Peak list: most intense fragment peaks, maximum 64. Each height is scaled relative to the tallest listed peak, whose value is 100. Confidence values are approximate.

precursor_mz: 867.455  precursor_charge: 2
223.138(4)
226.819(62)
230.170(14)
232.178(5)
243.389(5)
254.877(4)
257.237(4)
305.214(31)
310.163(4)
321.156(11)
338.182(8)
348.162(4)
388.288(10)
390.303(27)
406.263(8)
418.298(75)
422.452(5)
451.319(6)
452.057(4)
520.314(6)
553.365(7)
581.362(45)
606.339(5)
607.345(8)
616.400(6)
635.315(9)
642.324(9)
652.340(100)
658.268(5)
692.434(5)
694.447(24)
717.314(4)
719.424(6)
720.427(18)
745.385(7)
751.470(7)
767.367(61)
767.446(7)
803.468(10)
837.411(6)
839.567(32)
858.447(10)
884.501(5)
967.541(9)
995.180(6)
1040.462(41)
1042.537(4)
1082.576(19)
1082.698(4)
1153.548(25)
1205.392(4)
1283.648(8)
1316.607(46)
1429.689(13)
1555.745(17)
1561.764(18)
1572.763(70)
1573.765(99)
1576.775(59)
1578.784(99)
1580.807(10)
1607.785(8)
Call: [TMTpro]-LYIGTDDNSLYR
Chance of being right: 0.99
Share of listed intensity explained: 45%; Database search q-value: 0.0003; Measured neutral mass: 1732.895 Da
Assignments: 652.340 is y5 | 418.298 is b1 | 767.367 is y6 | 1316.607 is y11 | 581.362 is b2 | 1040.462 is y9 | 305.214 is tag ion | 390.303 is a1 | 1153.548 is y10 | 694.447 is b3 | 1082.576 is b7 | 321.156 is y2-NH3 | 858.447 is parent-H2O++ | 967.541 is b6 | 635.315 is y5-NH3 | 338.182 is y2 | 1283.648 is b9 | 751.470 is b4 | 553.365 is a2

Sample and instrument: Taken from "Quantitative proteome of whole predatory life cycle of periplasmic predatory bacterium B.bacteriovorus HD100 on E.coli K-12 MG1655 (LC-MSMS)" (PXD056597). The sample was prepared from Bdellovibrio bacteriovorus HD100. Conditions of this sample: strain: HD100 and K-12 MG1655; material: cell pellet; genotype: wild type; medium: Ca/HEPES buffer. Proteolysis: trypsin. The mass spectrometer used for acquisition was Orbitrap Fusion Lumos.